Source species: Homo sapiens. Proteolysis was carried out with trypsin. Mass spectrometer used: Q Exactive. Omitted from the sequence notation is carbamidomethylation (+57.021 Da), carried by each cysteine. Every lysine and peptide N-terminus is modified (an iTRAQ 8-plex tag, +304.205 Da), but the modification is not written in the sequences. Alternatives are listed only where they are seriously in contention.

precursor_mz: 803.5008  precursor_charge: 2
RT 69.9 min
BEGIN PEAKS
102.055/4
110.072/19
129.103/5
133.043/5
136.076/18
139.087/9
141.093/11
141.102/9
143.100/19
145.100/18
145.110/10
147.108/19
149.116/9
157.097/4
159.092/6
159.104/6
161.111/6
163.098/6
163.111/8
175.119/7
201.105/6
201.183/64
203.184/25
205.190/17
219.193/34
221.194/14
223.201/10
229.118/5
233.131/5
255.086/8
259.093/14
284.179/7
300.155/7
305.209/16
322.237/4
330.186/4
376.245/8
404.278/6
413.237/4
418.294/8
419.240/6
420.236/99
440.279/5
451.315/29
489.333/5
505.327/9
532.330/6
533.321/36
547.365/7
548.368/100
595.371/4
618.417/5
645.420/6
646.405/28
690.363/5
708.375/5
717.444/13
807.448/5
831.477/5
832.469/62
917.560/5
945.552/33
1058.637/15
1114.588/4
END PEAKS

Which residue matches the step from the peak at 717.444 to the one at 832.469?
The residue mass of aspartate (D) is 115.027, which matches the gap of 115.025.

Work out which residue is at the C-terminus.
Lysine, written K.

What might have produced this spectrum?
DILADLIPK (firm, 99%)

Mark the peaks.
229.118 int DL | 300.155 int LAD | 305.209 intact tag | 413.237 int ILAD | 420.236 b1 | 451.315 y1 | 505.327 a2 | 533.321 b2 | 548.368 y2 | 618.417 a3 | 646.405 b3 | 717.444 b4 | 832.469 b5 | 917.560 a6 | 945.552 b6 | 1058.637 b7

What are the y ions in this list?
y1 and y2.